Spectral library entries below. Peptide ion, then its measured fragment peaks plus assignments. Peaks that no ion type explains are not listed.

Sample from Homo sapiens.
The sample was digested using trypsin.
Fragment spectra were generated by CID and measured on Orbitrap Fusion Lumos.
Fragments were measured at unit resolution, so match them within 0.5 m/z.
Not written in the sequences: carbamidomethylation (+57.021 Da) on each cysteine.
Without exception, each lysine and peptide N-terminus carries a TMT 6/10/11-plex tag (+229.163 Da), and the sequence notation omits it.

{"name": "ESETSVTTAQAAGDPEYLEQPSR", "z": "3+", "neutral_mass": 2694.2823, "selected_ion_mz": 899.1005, "Mz": [359.19,487.28,488.28,616.30,632.35,668.08,703.45,729.46,732.17,862.43,863.45,892.57,963.50,984.20,1040.70,1064.60,1105.34,1118.61,1119.55,1135.64,1136.60,1169.31,1233.58,1263.62,1290.58,1291.65,1361.61,1362.64,1405.77,1406.72,1577.79,1578.70], "intensity": [40,22,9,17,11,100,43,16,15,36,12,10,12,23,29,16,20,42,21,17,15,42,16,20,33,21,13,9,16,14,21,15], "ann": ["y3 or b1","y4","y4 M+1","y5","b10²⁺","b11²⁺","b12²⁺","y6","b13²⁺","b6","b6 M+1","y7","b7","b17²⁺","b18²⁺","b8","b19²⁺","y9","y9 M+1","b9","b9 M+1","b20²⁺ or y22²⁺","y10","b10","y11","y11 M+1","y12","y12 M+1","b12","b12 M+1","b14","b14 M+1"]}
Match confidence: almost certain